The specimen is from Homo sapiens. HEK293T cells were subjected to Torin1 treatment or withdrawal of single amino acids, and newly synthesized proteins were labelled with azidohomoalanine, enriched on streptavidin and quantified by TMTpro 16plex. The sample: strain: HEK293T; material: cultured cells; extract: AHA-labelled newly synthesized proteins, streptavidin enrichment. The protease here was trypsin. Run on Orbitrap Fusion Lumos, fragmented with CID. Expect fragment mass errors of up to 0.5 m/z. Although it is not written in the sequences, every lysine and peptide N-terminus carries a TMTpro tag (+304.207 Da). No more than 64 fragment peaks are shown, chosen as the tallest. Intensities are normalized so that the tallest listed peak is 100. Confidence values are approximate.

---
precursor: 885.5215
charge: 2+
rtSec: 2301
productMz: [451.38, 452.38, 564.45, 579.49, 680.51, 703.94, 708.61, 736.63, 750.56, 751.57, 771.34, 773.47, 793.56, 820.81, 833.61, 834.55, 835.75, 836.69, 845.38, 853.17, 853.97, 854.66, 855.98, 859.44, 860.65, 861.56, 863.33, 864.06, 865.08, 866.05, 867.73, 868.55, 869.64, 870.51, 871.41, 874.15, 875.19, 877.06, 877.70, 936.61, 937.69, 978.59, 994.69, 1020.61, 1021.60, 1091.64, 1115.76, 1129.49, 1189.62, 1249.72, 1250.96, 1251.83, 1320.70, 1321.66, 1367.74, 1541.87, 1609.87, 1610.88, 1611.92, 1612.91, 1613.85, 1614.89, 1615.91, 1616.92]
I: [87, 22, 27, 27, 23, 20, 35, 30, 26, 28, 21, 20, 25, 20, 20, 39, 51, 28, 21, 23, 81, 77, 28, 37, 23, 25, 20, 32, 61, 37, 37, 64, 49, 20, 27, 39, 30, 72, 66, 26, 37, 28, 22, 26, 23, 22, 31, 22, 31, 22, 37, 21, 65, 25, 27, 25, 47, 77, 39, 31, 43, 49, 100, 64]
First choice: SQNTVWSVIK
Chance of being right: 90%
PTMs: only the fixed ones; Molecular formula: C68[13C]14H134N16[15N]4O22; Calculated monoisotopic mass: 1769.0333 Da; Matched intensity: 13%; Cleavages seen: 5 of 9; Species: Homo sapiens; Observed mass: 1769.028 Da
Fragment assignments:
451.38 y_1
452.38 y_1 13C
564.45 y_2
750.56 y_4
834.55 b_5
936.61 y_5
1020.61 b_6
1250.96 y_8
1251.83 y_8 13C